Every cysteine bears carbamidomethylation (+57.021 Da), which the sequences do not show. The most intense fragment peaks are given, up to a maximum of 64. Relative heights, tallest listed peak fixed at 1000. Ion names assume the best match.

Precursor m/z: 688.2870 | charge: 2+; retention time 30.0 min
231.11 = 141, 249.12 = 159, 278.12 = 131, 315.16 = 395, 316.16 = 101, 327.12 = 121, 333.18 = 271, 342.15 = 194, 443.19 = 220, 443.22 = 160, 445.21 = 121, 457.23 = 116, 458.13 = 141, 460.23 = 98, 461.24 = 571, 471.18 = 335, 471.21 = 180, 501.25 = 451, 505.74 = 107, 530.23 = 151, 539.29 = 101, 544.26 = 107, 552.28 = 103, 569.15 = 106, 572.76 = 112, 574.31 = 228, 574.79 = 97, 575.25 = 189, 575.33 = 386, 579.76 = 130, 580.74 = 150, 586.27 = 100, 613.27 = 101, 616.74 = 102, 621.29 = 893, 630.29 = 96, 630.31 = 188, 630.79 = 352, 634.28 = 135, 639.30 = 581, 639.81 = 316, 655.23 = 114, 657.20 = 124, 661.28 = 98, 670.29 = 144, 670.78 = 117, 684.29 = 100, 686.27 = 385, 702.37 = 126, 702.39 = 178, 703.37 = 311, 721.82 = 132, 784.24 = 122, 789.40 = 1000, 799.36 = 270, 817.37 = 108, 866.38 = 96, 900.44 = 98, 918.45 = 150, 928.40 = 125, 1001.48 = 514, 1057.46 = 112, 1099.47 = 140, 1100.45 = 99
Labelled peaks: 333.18 y3 +EGK; 461.24 y4 +Q; 574.31 y5 +L; 702.37 y6 +Q; 789.40 y7 +S; 918.45 y8 +E; 1099.47 y9 +T[+79.9663]; 458.13 b3 +EFT[+79.9663]; 315.16 y3-H2O; 443.22 y4-H2O; 900.44 y8-H2O; 1001.48 y9-H3PO4; 501.25 y9-H3PO4 2+; 574.79 y10-H3PO4 2+; 569.15 b4-H2O; 817.37 b7-H3PO4; 249.12 a2; 639.30 precursor-H3PO4 2+
Rank 1: EFT[+79.9663]ESQLQEGK, 99%
Modifications: phosphorylation on T3; Precursor mass error: -8.0 ppm; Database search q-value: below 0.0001; Species: Homo sapiens; Stretches of unproven order: E1-F2, E9-K11

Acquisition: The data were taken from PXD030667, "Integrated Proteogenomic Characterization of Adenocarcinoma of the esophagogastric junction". The sample material stems from Homo sapiens. Cleaved with trypsin. For these measurements the instrument was autoflex.